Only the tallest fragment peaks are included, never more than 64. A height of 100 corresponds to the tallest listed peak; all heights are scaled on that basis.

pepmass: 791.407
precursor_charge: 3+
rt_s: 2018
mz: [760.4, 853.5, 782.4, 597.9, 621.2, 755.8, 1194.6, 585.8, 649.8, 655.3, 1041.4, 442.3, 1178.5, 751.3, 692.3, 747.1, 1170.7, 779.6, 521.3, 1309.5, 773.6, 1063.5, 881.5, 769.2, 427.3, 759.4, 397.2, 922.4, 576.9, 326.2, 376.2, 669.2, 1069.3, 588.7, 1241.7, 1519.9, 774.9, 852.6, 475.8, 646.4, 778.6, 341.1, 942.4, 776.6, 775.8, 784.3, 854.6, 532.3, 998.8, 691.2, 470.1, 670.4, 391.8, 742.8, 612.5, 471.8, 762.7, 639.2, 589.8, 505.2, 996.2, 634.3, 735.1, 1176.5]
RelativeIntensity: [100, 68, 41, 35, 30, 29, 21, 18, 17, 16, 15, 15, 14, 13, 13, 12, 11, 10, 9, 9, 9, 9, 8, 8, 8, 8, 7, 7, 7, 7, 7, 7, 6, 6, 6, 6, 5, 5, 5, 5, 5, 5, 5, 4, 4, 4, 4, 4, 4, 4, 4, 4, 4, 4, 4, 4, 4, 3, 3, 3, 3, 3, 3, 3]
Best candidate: [TMT6plex]-SSPPAIAPLDPTDSC[Carbamidomethyl]EEK[TMT6plex] [0.99]
Molecular formula: C96[13C]8H168N22[15N]2O36S
Source protein: Eukaryotic translation initiation factor 2D (Eif2d, Q61211)
Residues: 183-200
Organism: Mus musculus
Observed mass: 2371.199 Da
Peaks accounted for: 505.2: y2, 532.3: b9++, 597.9: y8++, 634.3: y3, 655.3: y9++, 669.2: b5, 751.3: y11-H2O++, 760.4: y11++, 782.4: b6, 852.6: y13++, 853.5: b7, 854.6: b7 M+1, 881.5: y5, 996.2: y6, 1063.5: b9, 1176.5: y8-H2O, 1178.5: b10, 1194.6: y8, 1309.5: y9

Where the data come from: Taxon: Mus musculus. The sample: material: liver; strain: Collaborative Cross inbred strains (mixed); mixed: 10 Collaborative Cross mice of both sexes plus pooled reference channel. Peptides were generated by digestion with trypsin. Instrument used: Orbitrap Fusion Lumos. Fragmentation used: CID. Fragment masses are of low resolution, good to about 0.5 m/z.